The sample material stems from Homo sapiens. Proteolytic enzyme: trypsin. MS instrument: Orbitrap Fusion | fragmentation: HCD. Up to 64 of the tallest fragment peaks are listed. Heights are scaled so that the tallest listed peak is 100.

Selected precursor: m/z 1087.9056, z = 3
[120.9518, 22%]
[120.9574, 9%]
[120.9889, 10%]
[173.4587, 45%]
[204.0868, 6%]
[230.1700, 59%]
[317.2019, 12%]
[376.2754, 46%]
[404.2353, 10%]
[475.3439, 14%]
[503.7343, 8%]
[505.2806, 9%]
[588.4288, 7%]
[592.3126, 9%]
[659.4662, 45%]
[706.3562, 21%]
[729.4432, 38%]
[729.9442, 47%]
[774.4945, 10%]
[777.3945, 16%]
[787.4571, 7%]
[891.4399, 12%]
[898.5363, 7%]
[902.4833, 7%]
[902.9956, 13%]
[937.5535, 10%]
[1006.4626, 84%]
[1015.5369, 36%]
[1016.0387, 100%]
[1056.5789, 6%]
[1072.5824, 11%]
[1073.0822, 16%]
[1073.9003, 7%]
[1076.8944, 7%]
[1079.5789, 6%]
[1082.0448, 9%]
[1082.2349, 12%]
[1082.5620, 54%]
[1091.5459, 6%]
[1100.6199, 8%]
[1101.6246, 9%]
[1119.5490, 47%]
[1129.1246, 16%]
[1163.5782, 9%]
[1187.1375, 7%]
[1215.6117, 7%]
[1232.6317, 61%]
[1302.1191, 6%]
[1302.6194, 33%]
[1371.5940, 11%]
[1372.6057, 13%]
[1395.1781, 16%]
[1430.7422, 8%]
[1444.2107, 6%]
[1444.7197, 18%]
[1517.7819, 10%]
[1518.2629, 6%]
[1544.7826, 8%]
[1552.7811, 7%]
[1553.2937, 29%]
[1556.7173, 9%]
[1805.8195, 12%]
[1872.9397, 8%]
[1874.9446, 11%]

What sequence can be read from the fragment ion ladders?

Since the precursor at m/z 1087.9056 has charge 3+, its neutral mass is 3260.695 Da.

y ladder, read from the C-terminal end, beginning with water plus a proton (19.018):
y1 376.2754: +357.2576 = K(+229.16)
y2 475.3439: +99.0685 = V
y3 588.4288: +113.0849 = L/I
y4 659.4662: +71.0374 = A
y5 774.4945: +115.0283 = D
y6 937.5535: +163.0590 = Y
y7 1100.6199: +163.0664 = Y
MH+ - last y ion: 2161.08 = an unread stretch

For the b series, read from the N-terminus and start from a proton (1.007):
b1 317.2019: +316.1946 = S with the terminal +229.16
b2 404.2353: +87.0334 = S
b3 505.2806: +101.0453 = T
b4 592.3126: +87.0320 = S
b5 706.3562: +114.0436 = N
b6 777.3945: +71.0383 = A
b7 891.4399: +114.0454 = N
b8 1006.4626: +115.0227 = D
b9 1119.5490: +113.0864 = L/I
b10 1232.6317: +113.0827 = L/I

b 1232.6317 plus y 1100.6199 differs from the neutral mass plus two protons by 929.46 = an unread stretch

Combined: (+229.16)-SSTSNANDLL<gap 929.46>YYDALVK(+229.16). These steps give only the mass of each gap. Mass does not tell L from I, so L stands for either.

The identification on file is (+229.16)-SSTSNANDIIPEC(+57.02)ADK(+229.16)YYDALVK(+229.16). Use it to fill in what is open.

929.46: PEC(+57.02)ADK(+229.16), 929.448 by calculation
The peptide's calculated mass is 3260.684 Da.

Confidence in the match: 0.99
Fragment annotation: 230.17 intact tag | 317.20 b1 | 376.28 y1 | 404.24 b2 | 475.34 y2 | 505.28 b3 | 588.43 y3 | 592.31 b4 | 659.47 y4 | 706.36 b5 | 729.44 y8^2 | 729.94 y8^2 M+1 | 774.49 y5 | 777.39 b6 | 891.44 b7 | 902.48 y11^2 | 937.55 y6 | 1006.46 b8 | 1015.54 y13^2 | 1082.23 p-17^3 | 1091.55 a9 | 1100.62 y7 | 1101.62 y7 M+1 | 1119.55 b9 | 1215.61 b10-17 | 1232.63 b10 | 1302.12 b19^2